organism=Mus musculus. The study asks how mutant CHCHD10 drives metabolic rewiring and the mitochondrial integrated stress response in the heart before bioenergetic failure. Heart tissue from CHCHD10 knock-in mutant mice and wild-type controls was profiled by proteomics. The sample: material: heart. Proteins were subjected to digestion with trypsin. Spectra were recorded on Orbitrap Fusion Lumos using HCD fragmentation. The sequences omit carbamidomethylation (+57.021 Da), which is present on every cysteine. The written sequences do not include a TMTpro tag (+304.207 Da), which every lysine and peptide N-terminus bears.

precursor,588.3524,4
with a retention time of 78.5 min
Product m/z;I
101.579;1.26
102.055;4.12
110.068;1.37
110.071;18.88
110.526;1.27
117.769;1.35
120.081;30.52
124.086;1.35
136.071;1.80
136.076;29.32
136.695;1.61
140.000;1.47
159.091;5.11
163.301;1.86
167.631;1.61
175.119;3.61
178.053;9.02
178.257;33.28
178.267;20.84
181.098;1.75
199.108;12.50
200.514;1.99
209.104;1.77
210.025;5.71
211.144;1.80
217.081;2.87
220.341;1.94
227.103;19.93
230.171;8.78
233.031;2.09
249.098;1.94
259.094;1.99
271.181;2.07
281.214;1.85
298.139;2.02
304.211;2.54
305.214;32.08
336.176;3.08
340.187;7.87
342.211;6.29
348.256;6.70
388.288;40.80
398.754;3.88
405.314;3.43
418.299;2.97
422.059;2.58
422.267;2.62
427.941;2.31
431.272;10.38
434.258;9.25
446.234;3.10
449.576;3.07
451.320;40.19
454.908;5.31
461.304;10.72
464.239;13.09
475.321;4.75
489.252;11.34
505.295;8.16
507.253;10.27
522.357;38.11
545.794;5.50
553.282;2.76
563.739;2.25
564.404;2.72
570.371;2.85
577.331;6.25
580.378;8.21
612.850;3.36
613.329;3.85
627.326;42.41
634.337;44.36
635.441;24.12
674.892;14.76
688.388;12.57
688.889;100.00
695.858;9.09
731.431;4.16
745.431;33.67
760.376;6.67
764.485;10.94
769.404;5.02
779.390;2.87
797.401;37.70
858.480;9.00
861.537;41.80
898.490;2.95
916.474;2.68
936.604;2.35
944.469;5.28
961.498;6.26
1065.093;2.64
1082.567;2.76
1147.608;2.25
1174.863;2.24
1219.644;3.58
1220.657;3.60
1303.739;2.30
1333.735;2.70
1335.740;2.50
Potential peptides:
1. EAEYFKLPELAK (0.99)
Modifications: only the fixed ones
Calculated monoisotopic mass: 2349.3766 Da
Mass error: +1.7 ppm
Bonds covered: 11 of 11
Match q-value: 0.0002
Protein: Potassium channel tetramerisation domain containing 12b (Kctd12b, Q8C7J6)
Protein's organism: Mus musculus
Order taken from the database: none
Labelled peaks:
* 102.055 = Imm-E
* 120.081 = Imm-F
* 136.076 = Imm-Y
* 199.108 = int(PE-CO)
* 211.144 = int(LP)
* 227.103 = int(PE)
* 305.214 = tag ion
* 340.187 = int(LPE)
* 422.267 = y5-H2O++
* 431.272 = y5++
* 434.258 = b1
* 451.320 = y1
* 505.295 = b2
* 522.357 = y2
* 580.378 = int(FK)
* 634.337 = b3
* 635.441 = y3
* 688.889 = b6++
* 745.431 = b7++
* 764.485 = y4
* 769.404 = a4
* 779.390 = b4-H2O
* 797.401 = b4
* 858.480 = b9++
* 861.537 = y5
* 916.474 = a5
* 944.469 = b5